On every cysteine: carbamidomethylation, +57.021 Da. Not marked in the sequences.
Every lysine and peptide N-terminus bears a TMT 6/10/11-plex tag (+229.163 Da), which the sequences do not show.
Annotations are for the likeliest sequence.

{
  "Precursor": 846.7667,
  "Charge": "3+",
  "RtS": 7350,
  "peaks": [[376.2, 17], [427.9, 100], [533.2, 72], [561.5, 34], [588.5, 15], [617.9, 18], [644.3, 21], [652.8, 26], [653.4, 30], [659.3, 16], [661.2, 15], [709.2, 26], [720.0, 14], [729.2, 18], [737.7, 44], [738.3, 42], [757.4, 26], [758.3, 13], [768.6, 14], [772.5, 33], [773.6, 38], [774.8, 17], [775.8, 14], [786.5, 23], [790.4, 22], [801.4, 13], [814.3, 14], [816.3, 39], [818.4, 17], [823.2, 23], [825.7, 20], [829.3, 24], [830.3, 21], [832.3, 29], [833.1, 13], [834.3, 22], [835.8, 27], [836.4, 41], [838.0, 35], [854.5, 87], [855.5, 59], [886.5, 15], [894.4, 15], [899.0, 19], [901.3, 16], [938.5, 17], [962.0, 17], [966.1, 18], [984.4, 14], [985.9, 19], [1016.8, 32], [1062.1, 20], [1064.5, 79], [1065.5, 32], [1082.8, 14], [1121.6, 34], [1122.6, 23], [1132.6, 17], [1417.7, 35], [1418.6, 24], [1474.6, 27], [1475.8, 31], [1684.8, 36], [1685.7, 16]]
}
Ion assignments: 757.4 = y6; 854.5 = y7 +P; 427.9 = y7++; 1064.5 = y9 +PL; 1121.6 = y10 +G; 561.5 = y10++; 617.9 = y11++ +L; 659.3 = b4; 772.5 = b5 +I; 886.5 = b6 +N; 588.5 = b8++ +CE; 652.8 = b9++ +E; 1417.7 = b10 +L; 709.2 = b10++; 1474.6 = b11 +G; 737.7 = b11++; 786.5 = b12++ +P; 1684.8 = b13 +L; 758.3 = y6 isotope; 855.5 = y7 isotope; 1065.5 = y9 isotope; 1122.6 = y10 isotope; 1418.6 = b10 isotope; 1685.7 = b13 isotope
Suggested sequence: DLSNINCEELGPLPPGWEIR
Probability correct: 90%
Modifications: only the fixed ones | Molecular formula: C109[13C]4H177N28[15N]O35S | Calculated monoisotopic mass: 2537.2787 Da | Precursor error: -0.2 ppm | Matched intensity: 48% | Bonds covered: 10 of 19 | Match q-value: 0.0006 | Species: Homo sapiens | Precursor neutral mass: 2537.278 Da | Residues whose order the peaks leave open: D1-N4, C7-E8, P15-R20

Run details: This sample is of Homo sapiens origin. Experimental condition: fraction: 2. Proteins were subjected to digestion with trypsin. Instrument and fragmentation method: Orbitrap Fusion Lumos, CID. Fragment masses are of low resolution, good to about 0.5 m/z.